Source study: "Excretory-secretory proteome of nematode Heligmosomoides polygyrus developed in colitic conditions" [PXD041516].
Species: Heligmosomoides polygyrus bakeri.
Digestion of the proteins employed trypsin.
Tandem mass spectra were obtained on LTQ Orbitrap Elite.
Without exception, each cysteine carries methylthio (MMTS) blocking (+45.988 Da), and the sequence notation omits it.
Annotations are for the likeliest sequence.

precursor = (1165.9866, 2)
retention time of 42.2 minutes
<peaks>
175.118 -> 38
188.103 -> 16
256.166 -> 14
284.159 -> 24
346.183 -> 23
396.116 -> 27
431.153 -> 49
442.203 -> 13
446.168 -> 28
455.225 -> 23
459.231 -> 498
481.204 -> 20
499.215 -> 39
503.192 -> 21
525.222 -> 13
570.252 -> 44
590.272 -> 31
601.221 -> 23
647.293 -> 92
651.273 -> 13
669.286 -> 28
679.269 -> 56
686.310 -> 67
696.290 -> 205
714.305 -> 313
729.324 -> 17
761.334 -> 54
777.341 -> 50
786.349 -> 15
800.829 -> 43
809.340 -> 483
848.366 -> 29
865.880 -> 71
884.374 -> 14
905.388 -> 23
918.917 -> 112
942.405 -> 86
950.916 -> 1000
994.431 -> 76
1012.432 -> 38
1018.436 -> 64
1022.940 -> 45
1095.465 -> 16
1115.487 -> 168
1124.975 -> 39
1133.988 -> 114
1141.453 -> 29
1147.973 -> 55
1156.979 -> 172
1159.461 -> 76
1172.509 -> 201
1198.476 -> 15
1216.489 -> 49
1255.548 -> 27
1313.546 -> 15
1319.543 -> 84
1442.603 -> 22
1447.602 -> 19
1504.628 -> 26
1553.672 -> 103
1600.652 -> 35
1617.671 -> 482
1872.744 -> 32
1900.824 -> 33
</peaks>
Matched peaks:
mz,ion
175.118,y1
346.183,y3
459.231,y4
590.272,y5
647.293,y6
761.334,y7
848.366,y8
905.388,y9
1018.436,y10
1115.487,y11
1172.509,y12
1319.543,y13
1447.602,y14
1504.628,y15
1617.671,y16
809.340,y16^2
865.880,y17^2
1900.824,y19
950.916,y19^2
994.431,y20^2
1022.940,y21^2
431.153,b5
601.221,b7
714.305,b8
884.374,b10
1012.432,b11
1159.461,b12
1216.489,b13
1313.546,b14
1872.744,b20
442.203,y4-NH3
1255.548,y13-CH4SO
651.273,y13-H2O^2
1553.672,y16-CH4SO
1600.652,y16-NH3
777.341,y16-CH4SO^2
800.829,y16-NH3^2
918.917,y19-CH4SO^2
942.405,y19-NH3^2
696.290,b8-H2O
1095.465,b12-CH4SO
1141.453,b12-H2O
1198.476,b13-H2O
686.310,a8
1133.988,prec-CH4SO^2
1156.979,prec-H2O^2
284.159,internal-P(ox)GL
446.168,internal-P(ox)GQM(ox)
503.192,internal-P(ox)GQM(ox)G
Possible peptides:
#1 GNDGSP(ox)GLP(ox)GQM(ox)GPP(ox)GSNGMP(ox)GNR - 0.75
Measured neutral mass: 2329.959 Da